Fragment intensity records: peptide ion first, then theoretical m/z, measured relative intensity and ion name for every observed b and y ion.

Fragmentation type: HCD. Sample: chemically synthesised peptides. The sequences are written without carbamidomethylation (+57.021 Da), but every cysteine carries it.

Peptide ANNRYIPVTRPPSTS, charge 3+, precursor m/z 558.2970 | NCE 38
106.050 17 y1
186.087 7 b2
207.098 8 y2
228.619 7 b4^2
310.151 4 b5^2
366.693 2 b6^2
391.182 5 y4
415.219 5 b7^2
456.231 78 b4
471.256 8 y9^2
488.235 49 y5
593.328 9 b10^2
619.295 79 b5
644.336 11 y6
687.380 2 y12^2
690.381 1 b12^2
732.379 51 b6
733.897 6 b13^2
744.402 3 y13^2
745.384 87 y7
784.421 1 b14^2
801.423 3 y14^2
844.452 35 y8
928.500 2 b8
941.505 100 y9

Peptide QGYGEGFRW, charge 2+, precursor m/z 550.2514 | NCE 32
186.087 15 b2
205.097 8 y1
349.151 10 b3
361.198 15 y2
448.206 41 b8^2
508.267 11 y3
565.288 100 y4
694.331 31 y5
751.352 100 y6
914.416 48 y7
971.437 27 y8

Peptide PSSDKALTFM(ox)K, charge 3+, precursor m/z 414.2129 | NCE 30
147.113 93 y1
185.092 36 b2
258.127 9 b5^2
272.124 13 b3
293.645 30 b6^2
294.148 74 y2
350.187 11 b7^2
387.151 58 b4
400.711 4 b8^2
427.744 13 y7^2
441.217 55 y3
474.245 7 b9^2
485.257 10 y8^2
515.246 33 b5
528.773 25 y9^2
542.264 100 y4
572.289 66 y10^2
586.283 29 b6
655.348 49 y5
699.367 11 b7
726.385 39 y6

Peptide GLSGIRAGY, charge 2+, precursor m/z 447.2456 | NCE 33
171.113 16 b2
182.081 17 y1
239.103 3 y2
258.145 3 b3
310.140 2 y3
466.241 11 y4
579.325 11 y5
636.346 31 y6
712.410 2 b8
723.378 100 y7

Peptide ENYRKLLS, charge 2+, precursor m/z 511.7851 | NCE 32
106.050 13 y1
219.134 79 y2
244.093 16 b2
346.180 15 b5^2
390.242 5 y6^2
402.722 79 b6^2
447.264 35 y7^2
459.264 90 b7^2
460.313 8 y4
563.257 19 b4
616.414 18 y5
691.352 89 b5
779.477 42 y6
804.436 100 b6
893.520 13 y7
917.520 6 b7

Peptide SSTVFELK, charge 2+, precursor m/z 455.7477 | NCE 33
147.113 33 y1
175.071 25 b2
260.197 68 y2
276.119 3 b3
318.192 5 y5^2
389.239 16 y3
536.308 100 y4
635.376 46 y5
736.424 47 y6
823.456 8 y7

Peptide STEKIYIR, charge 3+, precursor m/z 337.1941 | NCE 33
175.119 46 y1
189.087 5 b2
288.203 35 y2
346.726 7 y5^2
451.266 100 y3
559.309 1 b5
564.350 92 y4
692.445 30 y5
821.488 3 y6

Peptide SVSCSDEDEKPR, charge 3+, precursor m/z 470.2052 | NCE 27
175.119 2 y1
187.108 16 b2
265.158 2 y4^2
272.172 8 y2
387.193 1 y6^2
400.267 4 y3
488.223 15 y8^2
529.309 3 y4
568.238 13 y9^2
611.754 100 y10^2
644.336 3 y5
661.288 2 y11^2
773.379 3 y6
888.406 3 y7
975.438 14 y8

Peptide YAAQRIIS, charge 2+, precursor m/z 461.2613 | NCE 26
106.050 5 y1
219.134 8 y2
235.108 41 b2
295.656 8 b5^2
352.198 14 b6^2
408.740 7 b7^2
488.319 9 y4
590.305 11 b5
616.378 16 y5
687.415 100 y6
703.389 30 b6
758.452 46 y7
816.473 5 b7

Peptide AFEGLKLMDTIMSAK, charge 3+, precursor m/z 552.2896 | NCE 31
147.113 15 y1
218.150 7 y2
219.113 44 b2
305.182 14 y3
348.155 3 b3
436.222 29 y4
518.261 3 b5
549.307 9 y5
569.304 21 y10^2
625.846 4 y11^2
646.356 3 b6
650.354 15 y6
654.357 53 y12^2
718.878 100 y13^2
759.440 10 b7
765.381 22 y7
792.412 14 y14^2
896.422 27 y8
1005.507 3 b9
1009.506 28 y9
1106.555 4 b10
1137.601 4 y10

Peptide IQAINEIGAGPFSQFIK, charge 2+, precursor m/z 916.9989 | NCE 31
147.113 6 y1
242.150 71 b2
260.197 4 y2
313.187 100 b3
407.265 9 y3
426.271 9 b4
535.324 8 y4
540.314 2 b5
622.356 14 y5
669.357 16 b6
769.424 2 y6
782.441 4 b7
866.477 19 y7
910.499 1 b9
923.499 40 y8
994.536 18 y9
1051.557 90 y10
1164.641 36 y11
1293.684 12 y12
1407.727 36 y13
1520.811 10 y14
1591.848 15 y15

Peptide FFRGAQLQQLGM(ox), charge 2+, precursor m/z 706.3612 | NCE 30
166.053 52 y1
223.075 100 y2
336.159 35 y3
410.727 7 b7^2
451.245 8 b3
464.217 11 y4
474.756 20 b8^2
538.785 18 b9^2
559.293 7 y10^2
579.304 11 b5
595.327 6 b10^2
632.827 4 y11^2
707.362 31 b6
820.446 28 b7
833.419 17 y7
948.505 46 b8
1076.564 38 b9
1117.578 4 y10
1189.648 30 b10
1246.669 19 b11